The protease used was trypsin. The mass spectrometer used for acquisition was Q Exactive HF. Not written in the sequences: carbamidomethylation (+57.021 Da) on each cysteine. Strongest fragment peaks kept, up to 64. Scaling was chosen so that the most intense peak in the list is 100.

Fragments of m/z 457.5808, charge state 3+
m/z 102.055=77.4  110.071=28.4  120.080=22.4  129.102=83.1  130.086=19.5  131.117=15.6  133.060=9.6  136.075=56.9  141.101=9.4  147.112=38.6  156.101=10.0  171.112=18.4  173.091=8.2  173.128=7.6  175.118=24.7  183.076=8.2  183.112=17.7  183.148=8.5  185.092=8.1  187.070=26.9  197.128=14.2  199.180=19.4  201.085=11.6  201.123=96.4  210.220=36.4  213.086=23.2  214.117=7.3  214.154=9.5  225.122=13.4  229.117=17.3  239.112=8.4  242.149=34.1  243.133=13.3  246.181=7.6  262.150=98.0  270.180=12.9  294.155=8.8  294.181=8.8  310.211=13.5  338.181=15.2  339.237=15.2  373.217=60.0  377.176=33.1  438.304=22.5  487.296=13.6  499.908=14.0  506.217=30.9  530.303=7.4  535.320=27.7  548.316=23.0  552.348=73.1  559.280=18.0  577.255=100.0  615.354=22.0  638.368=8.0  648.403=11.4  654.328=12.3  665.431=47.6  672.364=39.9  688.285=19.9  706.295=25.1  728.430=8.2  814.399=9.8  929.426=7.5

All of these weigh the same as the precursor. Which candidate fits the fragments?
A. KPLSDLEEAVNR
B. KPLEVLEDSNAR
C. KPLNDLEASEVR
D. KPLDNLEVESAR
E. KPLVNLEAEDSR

E, which is KPLVNLEAEDSR. b and y ions matched to peaks: 2 for A, 2 for B, 2 for C, 2 for D and 10 for E.

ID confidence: confident
Fragment assignments: {"y5": 577.255, "y2": 262.150, "imm(E)": 102.055, "b5": 552.348, "b6": 665.431, "y3": 377.176, "y4": 506.217, "b5-NH3": 535.320, "y6": 706.295, "y1": 175.118, "b4": 438.304, "y6-H2O": 688.285, "b3": 339.237, "PLV internal": 310.211, "b6-NH3": 648.403}